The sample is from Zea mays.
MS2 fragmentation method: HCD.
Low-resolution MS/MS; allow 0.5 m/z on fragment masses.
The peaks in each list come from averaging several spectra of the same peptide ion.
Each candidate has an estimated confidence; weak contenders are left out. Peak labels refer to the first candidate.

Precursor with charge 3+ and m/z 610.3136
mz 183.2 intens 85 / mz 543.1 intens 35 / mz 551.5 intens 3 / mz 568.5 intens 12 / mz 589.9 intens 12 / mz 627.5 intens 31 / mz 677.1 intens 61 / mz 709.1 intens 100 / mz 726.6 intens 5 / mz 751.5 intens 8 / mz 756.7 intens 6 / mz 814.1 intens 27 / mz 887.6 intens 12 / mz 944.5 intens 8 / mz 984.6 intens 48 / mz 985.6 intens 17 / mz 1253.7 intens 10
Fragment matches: y_7 = 887.6 | y_8 +P = 984.6 | y_12 2+ = 709.1 | y_14 2+ +PL = 814.1 | y_14 3+ = 543.1 | y_13-H2O 2+ = 756.7 | y_8 M+1 = 985.6
Top candidate: TTPLVADM(ox)PHYNVNLK - very likely
Mods: oxidation on M8 | Calculated mass: 1827.9189 Da | Share of listed intensity explained: 51% | Cleavages seen: 4 of 15 | Residues the ladder does not order: P3-L4, V5-M8, H10-K16